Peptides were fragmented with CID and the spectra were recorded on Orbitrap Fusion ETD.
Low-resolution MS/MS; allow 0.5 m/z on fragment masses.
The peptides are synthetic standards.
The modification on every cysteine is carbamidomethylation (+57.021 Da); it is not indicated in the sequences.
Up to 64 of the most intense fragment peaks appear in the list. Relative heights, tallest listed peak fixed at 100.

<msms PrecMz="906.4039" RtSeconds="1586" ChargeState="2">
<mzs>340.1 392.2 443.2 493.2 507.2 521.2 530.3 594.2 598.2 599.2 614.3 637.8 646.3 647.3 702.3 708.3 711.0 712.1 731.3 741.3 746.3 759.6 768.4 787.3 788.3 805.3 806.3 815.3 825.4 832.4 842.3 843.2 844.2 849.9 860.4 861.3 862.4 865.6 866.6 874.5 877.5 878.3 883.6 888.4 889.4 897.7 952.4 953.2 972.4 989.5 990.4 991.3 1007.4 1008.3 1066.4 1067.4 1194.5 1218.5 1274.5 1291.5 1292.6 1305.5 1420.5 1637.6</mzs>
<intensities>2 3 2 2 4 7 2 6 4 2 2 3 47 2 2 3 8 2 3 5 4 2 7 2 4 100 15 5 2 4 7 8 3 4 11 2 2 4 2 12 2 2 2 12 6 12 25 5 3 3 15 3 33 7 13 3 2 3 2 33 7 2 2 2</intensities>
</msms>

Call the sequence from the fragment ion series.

Precursor (2+) at m/z 906.4039: neutral mass 1810.793 Da.

y series, C-terminal end first, starting from the mass of water plus a proton (19.018):
y 507.2: +488.2 = a gap, not read here
y 594.2: +87.0 = S
y 708.3: +114.1 = N
y 805.3: +97.0 = P
y 952.4: +147.1 = F
y 1066.4: +114.0 = N
y 1194.5: +128.1 = K/Q
y 1291.5: +97.0 = P
Interval from the last y ion to the full peptide (MH+): 520.3 = a gap, not read here

Reading the b ions from the N-terminus, with a proton (1.007) as the start:
b 392.2: +391.2 = a gap, not read here
b 521.2: +129.0 = E
b 746.3: +225.1 = a gap that could be K/Q + P
b 860.4: +114.1 = N
b 1007.4: +147.0 = F
b 1218.5: +211.1 = a gap that could be N + P
b 1305.5: +87.0 = S
b 1637.6: +332.1 = a gap, not read here
From the last b ion to the whole peptide (MH+ - H2O): 156.2 = R

Sequence with mass gaps: (391.2 Da)EP(K/Q)NFPNS(332.1 Da)R.

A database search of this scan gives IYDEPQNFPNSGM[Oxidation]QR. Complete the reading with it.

IYD weighs 391.174, for the gap of 391.2.
GM[Oxidation]Q weighs 332.115, for the gap of 332.1.
The whole peptide comes to 1810.794 Da, against 1810.793 measured.

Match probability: 99%
Fragment annotation:
392.2,b3
493.2,a4
507.2,y4
521.2,b4
594.2,y5
646.3,y11(2+)
708.3,y6
711.0,y12(2+)
746.3,b6
768.4,y13(2+)
788.3,y7-NH3
805.3,y7
806.3,y7 M+1
832.4,a7
842.3,b7-H2O
843.2,b7-NH3
844.2,b7-NH3 M+1
849.9,y14(2+)
860.4,b7
861.3,b7 M+1
897.7,p-H2O(2+)
952.4,y8
953.2,y8 M+1
989.5,b8-H2O
990.4,b8-NH3
991.3,b8-NH3 M+1
1007.4,b8
1008.3,b8 M+1
1066.4,y9
1067.4,y9 M+1
1194.5,y10
1218.5,b10
1274.5,y11-NH3
1291.5,y11
1292.6,y11 M+1
1305.5,b11
1637.6,b14